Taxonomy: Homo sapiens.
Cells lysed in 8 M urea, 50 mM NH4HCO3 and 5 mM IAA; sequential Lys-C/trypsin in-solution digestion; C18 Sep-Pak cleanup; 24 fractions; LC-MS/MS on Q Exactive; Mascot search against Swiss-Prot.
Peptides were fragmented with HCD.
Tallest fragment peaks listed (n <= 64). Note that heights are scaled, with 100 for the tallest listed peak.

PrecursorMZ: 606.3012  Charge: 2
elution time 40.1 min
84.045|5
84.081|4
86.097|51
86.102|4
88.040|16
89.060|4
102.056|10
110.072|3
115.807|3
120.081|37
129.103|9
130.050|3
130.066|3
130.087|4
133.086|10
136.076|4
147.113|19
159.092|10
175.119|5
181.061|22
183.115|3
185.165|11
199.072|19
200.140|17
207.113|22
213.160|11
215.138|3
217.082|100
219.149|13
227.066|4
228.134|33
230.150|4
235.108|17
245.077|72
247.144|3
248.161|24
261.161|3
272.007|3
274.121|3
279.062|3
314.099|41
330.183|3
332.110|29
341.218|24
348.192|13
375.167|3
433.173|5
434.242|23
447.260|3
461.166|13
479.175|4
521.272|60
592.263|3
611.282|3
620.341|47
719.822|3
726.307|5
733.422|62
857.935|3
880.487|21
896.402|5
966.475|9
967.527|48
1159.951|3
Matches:
1) DESFLVSWTK | high, 99%
Matched intensity: 79%
Bonds covered: 8 of 9
Taxon: Homo sapiens
Identified fragments:
84.045|5 Imm-E-H2O
84.081|4 Imm-K-NH3
86.097|51 Imm-L/I
86.102|4 unknown
88.040|16 a1
89.060|4 unknown
102.056|10 Imm-E
110.072|3 unknown
115.807|3 unknown
120.081|37 Imm-F
129.103|9 y1-H2O
130.050|3 unknown
130.066|3 unknown
130.087|4 y1-NH3
133.086|10 unknown
136.076|4 unknown
147.113|19 y1
159.092|10 Imm-W
175.119|5 unknown
181.061|22 unknown
183.115|3 unknown
185.165|11 int. LV-CO
199.072|19 unknown
200.140|17 unknown
207.113|22 int. SF-CO
213.160|11 int. LV
215.138|3 unknown
217.082|100 a2
219.149|13 unknown
227.066|4 b2-H2O
228.134|33 unknown
230.150|4 y2-H2O
235.108|17 int. SF
245.077|72 b2
247.144|3 unknown
248.161|24 y2
261.161|3 int. FL
272.007|3 unknown
274.121|3 int. SW
279.062|3 unknown
314.099|41 b3-H2O
330.183|3 int. SFL-H2O
332.110|29 b3
341.218|24 unknown
348.192|13 int. SFL
375.167|3 int. SWT
433.173|5 unknown
434.242|23 y3
447.260|3 int. SFLV
461.166|13 b4-H2O
479.175|4 b4
521.272|60 y4
592.263|3 b5
611.282|3 unknown
620.341|47 y5
719.822|3 unknown
726.307|5 unknown
733.422|62 y6
857.935|3 unknown
880.487|21 y7
896.402|5 unknown
966.475|9 unknown
967.527|48 y8
1159.951|3 unknown